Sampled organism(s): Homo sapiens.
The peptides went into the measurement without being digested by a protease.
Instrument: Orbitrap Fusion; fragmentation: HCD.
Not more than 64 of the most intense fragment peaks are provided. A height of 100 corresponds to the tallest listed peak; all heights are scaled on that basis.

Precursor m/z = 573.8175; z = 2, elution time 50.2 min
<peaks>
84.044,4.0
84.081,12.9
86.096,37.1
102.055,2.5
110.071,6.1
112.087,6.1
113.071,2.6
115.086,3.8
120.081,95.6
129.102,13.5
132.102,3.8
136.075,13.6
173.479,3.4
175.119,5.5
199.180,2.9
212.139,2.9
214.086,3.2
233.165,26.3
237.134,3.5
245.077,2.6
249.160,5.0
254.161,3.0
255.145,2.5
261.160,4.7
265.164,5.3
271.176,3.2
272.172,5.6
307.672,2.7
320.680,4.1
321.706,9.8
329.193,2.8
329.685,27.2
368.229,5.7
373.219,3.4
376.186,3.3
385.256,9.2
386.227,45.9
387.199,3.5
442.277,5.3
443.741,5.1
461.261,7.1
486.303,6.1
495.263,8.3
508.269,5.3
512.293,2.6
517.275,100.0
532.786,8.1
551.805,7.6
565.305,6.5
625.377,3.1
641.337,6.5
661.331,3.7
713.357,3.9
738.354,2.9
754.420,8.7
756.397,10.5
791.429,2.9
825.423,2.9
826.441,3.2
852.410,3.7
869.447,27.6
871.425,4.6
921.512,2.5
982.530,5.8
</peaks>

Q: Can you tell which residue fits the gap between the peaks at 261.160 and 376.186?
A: The difference is 115.026, which corresponds to aspartate (D), residue mass 115.027.

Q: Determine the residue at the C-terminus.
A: Leucine or isoleucine [L/I].

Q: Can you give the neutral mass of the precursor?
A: Applying (m/z − 1.00728) × 2 yields 1145.620 Da.

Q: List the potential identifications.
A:
* FLDERTPRL | secure, 99%

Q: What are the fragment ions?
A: 132.102 y1, 385.256 y3, 486.303 y4, 321.706 y5^2, 386.227 y6^2, 443.741 y7^2, 261.160 b2, 376.186 b3, 661.331 b5, 508.269 b8^2, 271.176 y2-17, 368.229 y3-17, 625.377 y5-17, 754.420 y6-17, 869.447 y7-17, 982.530 y8-17, 233.165 a2, 565.305 precursor-17^2, 245.077 internal DE, 254.161 internal PR, 387.199 internal ERT, 84.044 imm E-18, 86.096 imm L/I, 102.055 imm E, 112.087 imm R-17, 120.081 imm F

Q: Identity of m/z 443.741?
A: The peak at m/z 443.741 comes from y7^2, that is, the last 7 residues (DERTPRL), charge 2+.

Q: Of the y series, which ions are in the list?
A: y1, y3, y4, y5, y6 and y7.